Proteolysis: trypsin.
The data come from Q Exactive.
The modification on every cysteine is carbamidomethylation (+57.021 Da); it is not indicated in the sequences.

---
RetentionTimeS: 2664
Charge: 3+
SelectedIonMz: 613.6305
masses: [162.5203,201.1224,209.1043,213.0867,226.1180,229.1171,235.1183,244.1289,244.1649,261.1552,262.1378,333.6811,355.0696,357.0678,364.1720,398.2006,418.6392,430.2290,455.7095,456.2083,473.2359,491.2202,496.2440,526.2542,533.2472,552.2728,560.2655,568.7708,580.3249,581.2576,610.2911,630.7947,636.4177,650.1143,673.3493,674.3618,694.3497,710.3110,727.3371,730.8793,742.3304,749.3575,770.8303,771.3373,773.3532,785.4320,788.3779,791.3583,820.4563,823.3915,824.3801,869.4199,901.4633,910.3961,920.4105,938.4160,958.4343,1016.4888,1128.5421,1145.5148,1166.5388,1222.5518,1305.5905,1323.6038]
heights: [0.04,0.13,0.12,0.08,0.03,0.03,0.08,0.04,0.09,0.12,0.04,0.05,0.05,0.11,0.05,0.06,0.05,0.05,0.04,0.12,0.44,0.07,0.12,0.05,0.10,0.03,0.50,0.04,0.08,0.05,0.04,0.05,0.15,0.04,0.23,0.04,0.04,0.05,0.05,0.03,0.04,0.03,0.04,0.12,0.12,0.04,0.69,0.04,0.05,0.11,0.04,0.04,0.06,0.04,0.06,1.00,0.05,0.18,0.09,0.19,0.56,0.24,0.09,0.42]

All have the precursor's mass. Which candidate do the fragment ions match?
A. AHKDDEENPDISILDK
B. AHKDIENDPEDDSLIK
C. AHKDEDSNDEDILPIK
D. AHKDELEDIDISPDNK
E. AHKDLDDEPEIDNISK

The answer is D, AHKDELEDIDISPDNK.

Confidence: 99%
Annotated peaks:
- 938.4160: b8
- 788.3779: y7
- 1166.5388: b10
- 560.2655: y5
- 473.2359: y4
- 673.3493: y6
- 1145.5148: y10
- 1016.4888: y9
- 201.1224: internal IS
- 209.1043: b2
- 261.1552: y2
- 771.3373: y7-NH3
- 456.2083: y4-NH3
- 823.3915: b7
- 213.0867: internal PD
- 901.4633: y8
- 920.4105: b8-H2O
- 526.2542: b9²⁺
- 581.2576: b5
- 694.3497: b6
- 244.1289: y2-NH3
- 229.1171: internal DI